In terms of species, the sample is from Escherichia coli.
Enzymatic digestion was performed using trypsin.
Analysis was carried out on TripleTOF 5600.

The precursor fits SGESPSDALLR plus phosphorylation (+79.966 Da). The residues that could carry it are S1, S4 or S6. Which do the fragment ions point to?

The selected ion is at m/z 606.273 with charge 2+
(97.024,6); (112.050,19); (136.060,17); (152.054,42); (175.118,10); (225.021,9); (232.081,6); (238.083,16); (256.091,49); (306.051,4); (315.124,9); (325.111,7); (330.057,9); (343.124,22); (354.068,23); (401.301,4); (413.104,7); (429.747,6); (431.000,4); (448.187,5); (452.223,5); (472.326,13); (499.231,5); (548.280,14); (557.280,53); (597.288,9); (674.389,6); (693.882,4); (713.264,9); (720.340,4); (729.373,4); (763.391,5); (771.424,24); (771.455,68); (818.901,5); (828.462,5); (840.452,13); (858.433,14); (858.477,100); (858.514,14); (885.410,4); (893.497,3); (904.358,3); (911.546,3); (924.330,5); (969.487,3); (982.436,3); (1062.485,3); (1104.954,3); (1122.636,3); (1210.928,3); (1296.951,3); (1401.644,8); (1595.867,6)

Modification site S1, peptide S[Phospho]GESPSDALLR. S1 accounts for b3 at 354.068 and y8 at 858.477, which S4 cannot do. The site that agrees with b3 at 354.068, y7 at 771.424 and y8 at 858.477 is S1 and not S6.

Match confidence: 99%
Marked peaks:
ion	m/z
y8	858.477
precursor-H3PO4^2	557.280
b3-H3PO4	256.091
y7	771.424
b3	354.068
b4-H3PO4	343.124
y4	472.326
y8-H2O	840.452
y1	175.118
b8-H3PO4	713.264
y6	674.389
b9	924.330
y9-H2O	969.487